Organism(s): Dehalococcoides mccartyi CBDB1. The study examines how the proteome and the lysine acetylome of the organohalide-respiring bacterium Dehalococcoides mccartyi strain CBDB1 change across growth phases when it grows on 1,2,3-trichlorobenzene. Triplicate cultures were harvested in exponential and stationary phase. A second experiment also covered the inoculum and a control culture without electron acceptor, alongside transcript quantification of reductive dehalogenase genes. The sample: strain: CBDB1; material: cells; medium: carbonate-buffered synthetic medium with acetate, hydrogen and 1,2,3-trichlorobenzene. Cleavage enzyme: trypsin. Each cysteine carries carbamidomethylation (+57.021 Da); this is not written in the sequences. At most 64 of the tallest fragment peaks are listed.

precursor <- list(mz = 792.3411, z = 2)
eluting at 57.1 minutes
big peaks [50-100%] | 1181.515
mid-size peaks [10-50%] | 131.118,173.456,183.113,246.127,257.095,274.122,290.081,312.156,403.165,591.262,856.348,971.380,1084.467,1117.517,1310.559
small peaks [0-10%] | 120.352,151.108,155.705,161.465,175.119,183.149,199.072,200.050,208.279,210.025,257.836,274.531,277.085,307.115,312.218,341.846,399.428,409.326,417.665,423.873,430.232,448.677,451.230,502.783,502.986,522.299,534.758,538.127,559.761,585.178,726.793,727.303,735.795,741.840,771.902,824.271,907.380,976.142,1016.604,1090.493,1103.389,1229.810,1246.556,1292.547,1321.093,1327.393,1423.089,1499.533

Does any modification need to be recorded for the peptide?
Yes. The peptide carries the following: oxidation on M8.

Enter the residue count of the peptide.
It contains 12 residues.

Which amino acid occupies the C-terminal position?
R = arginine.

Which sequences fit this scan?
LCEPIDEM(ox)EFER, probability 0.99

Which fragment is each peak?
mz,ion
175.119,y1
246.127,a2
274.122,b2
277.085,internal EM(ox)
290.081,internal CE
403.165,b3
451.230,y3
591.262,y9²⁺
726.793,y11-H2O²⁺
727.303,y5
735.795,y11²⁺
856.348,y6
907.380,y7-CH4SO
971.380,y7
1084.467,y8
1117.517,y9-CH4SO
1181.515,y9
1246.556,y10-CH4SO
1292.547,y10-H2O
1310.559,y10

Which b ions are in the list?
b2 and b3.